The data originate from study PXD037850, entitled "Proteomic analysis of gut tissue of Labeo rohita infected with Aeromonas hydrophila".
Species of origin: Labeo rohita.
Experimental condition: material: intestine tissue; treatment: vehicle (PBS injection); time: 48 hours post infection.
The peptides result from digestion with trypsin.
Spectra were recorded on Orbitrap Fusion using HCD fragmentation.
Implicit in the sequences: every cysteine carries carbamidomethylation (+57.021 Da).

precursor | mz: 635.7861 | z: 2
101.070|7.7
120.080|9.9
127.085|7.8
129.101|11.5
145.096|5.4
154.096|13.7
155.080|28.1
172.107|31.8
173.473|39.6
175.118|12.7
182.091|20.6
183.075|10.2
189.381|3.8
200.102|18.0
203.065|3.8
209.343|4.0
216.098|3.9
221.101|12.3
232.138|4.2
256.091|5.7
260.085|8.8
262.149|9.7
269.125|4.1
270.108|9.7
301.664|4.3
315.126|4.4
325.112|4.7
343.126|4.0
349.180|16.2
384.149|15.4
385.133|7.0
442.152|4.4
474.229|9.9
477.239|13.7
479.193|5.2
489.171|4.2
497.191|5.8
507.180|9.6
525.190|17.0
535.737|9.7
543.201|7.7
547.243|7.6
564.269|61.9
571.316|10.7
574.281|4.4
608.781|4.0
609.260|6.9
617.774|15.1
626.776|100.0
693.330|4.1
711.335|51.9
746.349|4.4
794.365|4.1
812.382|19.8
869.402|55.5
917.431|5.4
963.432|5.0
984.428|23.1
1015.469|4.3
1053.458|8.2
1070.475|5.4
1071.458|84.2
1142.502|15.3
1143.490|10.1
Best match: QASDGTFSQSSR (firm)
Modified residues: none
Chemical formula: C50H79N17O22
Monoisotopic mass: 1269.5586 Da
Cleavages seen: 11 of 11
Fragment matches: {"101.070": "a1+", "120.080": "immonium F", "172.107": "a2+", "175.118": "y1+", "182.091": "b2-H2O+", "183.075": "b2-NH3+", "200.102": "b2+", "203.065": "int SD", "216.098": "int SQ", "260.085": "int SDG", "262.149": "y2+", "269.125": "b3-H2O+", "270.108": "b3-NH3+", "349.180": "y3+", "384.149": "b4-H2O+", "385.133": "b4-NH3+", "442.152": "b5-NH3+", "477.239": "y4+", "543.201": "b6-NH3+", "547.243": "y5-NH3+", "564.269": "y5+", "626.776": "p-H2O++", "693.330": "y6-H2O+", "711.335": "y6+", "794.365": "y7-H2O+", "812.382": "y7+", "869.402": "y8+", "984.428": "y9+", "1053.458": "y10-H2O+", "1071.458": "y10+", "1142.502": "y11+"}